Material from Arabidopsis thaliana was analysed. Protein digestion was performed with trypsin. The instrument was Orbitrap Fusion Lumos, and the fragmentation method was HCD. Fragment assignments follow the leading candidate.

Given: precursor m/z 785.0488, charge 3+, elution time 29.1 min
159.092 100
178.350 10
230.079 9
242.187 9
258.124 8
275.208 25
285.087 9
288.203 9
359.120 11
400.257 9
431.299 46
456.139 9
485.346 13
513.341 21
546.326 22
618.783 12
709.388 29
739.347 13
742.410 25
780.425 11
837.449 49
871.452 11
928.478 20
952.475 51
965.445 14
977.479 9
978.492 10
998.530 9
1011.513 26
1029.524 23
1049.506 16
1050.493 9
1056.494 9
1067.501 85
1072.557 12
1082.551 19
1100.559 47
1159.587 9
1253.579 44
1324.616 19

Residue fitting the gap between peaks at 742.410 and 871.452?
Peak-to-peak difference 129.042; matches glutamate (E), residue mass 129.043.

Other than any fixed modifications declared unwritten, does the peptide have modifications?
No modification to report.

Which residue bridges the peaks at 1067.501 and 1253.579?
Taking the difference yields 186.078, in agreement with tryptophan (W), residue mass 186.079.

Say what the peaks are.
159.092 = W immonium, 230.079 = internal GGD, 242.187 = b2, 258.124 = internal AW, 275.208 = y2, 359.120 = internal GGDE, 400.257 = b4, 431.299 = y4, 485.346 = a5, 513.341 = b5, 546.326 = y5, 618.783 = y11-NH3^2, 709.388 = y6, 742.410 = b8, 780.425 = y7, 837.449 = y8, 871.452 = b9, 928.478 = b10, 952.475 = y9, 1011.513 = b11-H2O, 1029.524 = b11, 1067.501 = y10, 1082.551 = b12-H2O, 1100.559 = b12, 1253.579 = y11, 1324.616 = y12

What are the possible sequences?
KLSAIGGDEGTAWDDGAYDGVKK, 99%

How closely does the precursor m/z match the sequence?
The m/z should be 785.0484 in theory, so the error is +0.5 ppm.